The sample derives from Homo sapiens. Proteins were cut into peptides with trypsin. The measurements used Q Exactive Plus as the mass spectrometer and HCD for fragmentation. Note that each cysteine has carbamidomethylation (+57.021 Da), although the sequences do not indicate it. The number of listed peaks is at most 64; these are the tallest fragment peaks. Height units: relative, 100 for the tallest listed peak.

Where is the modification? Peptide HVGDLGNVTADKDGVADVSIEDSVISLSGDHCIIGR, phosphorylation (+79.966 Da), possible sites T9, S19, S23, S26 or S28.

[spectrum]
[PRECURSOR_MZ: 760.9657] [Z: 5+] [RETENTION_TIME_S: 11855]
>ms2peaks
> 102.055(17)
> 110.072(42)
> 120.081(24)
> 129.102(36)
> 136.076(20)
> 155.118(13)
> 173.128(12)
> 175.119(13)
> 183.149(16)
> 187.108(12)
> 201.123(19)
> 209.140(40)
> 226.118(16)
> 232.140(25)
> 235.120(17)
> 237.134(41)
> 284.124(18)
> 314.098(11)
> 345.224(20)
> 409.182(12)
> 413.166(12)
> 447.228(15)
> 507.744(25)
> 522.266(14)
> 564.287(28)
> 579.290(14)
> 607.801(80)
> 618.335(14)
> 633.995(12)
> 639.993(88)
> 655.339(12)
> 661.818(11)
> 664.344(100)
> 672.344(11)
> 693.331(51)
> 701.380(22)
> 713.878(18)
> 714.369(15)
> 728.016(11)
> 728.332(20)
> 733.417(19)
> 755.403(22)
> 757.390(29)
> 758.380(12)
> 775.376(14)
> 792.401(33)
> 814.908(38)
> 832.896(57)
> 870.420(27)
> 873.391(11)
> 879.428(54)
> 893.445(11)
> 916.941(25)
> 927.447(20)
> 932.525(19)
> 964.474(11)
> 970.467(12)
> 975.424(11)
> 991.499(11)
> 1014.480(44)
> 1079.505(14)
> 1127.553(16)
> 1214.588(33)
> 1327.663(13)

Position of the modification: S19. Written out: HVGDLGNVTADKDGVADVS(+79.97)IEDSVISLSGDHCIIGR. S19 fits y14^2+ at 757.390, y15^2+ at 814.908 and y16^2+ at 879.428; the alternative, S23, fails to. S19 fits y11^2+ at 607.801, y12^2+ at 664.344 and y16^2+ at 879.428; the alternative, S26, fails to. On the basis of y11^2+ at 607.801, y12^2+ at 664.344 and y16^2+ at 879.428, the site that fits is S19, not S28.

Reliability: high
Ions assigned:
102.055: imm E
110.072: imm H
173.128: internal VT-CO
175.119: y1
187.108: internal SV
201.123: internal VT
209.140: a2
232.140: y2
237.134: b2
345.224: y3
409.182: b4
447.228: b9^2+
507.744: y9^2+
522.266: b5
564.287: y10^2+
579.290: b6
607.801: y11^2+
618.335: y5
655.339: y12-H2O^2+
661.818: b13^2+
664.344: y12^2+
693.331: b7
713.878: y13^2+
755.403: y6
757.390: y14^2+
775.376: b16^2+
792.401: b8
814.908: y15^2+
832.896: b17^2+
870.420: y7
879.428: y16^2+
893.445: b9
916.941: b19-H3PO4^2+
927.447: y8
964.474: b10
970.467: y18-H3PO4^2+
1014.480: y9
1079.505: b11
1127.553: y10
1214.588: y11
1327.663: y12